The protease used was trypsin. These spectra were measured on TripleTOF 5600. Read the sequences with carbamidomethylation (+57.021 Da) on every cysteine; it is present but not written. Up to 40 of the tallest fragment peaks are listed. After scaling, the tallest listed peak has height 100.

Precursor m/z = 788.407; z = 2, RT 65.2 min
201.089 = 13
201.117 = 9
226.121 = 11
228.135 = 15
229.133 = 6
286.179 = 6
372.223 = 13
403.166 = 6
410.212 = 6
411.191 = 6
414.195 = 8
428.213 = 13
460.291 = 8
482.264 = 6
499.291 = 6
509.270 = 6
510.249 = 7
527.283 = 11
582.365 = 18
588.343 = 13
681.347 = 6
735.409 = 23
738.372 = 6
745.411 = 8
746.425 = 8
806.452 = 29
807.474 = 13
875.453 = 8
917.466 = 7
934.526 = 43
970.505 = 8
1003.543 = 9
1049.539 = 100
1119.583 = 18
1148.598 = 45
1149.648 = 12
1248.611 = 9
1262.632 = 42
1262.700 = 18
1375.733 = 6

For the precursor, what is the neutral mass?
1574.799 Da, i.e. (m/z − 1.00728) × 2.

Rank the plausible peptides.
* EAINVDQAFQTIAR: 99%

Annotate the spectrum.
201.089 -> b2, 228.135 -> internal IN, 229.133 -> y2-NH3, 286.179 -> a3, 411.191 -> b4-NH3, 414.195 -> internal VDQA, 428.213 -> b4, 460.291 -> y4, 499.291 -> a5, 509.270 -> b5-H2O, 510.249 -> b5-NH3, 527.283 -> b5, 588.343 -> y5, 735.409 -> y6, 806.452 -> y7, 917.466 -> y8-NH3, 934.526 -> y8, 1049.539 -> y9, 1148.598 -> y10, 1262.632 -> y11, 1375.733 -> y12

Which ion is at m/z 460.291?
mz=460.291; ion=y4; description=the last 4 residues (TIAR), charge 1+

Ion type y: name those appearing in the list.
y4, y5, y6, y7, y8, y9, y10, y11 and y12.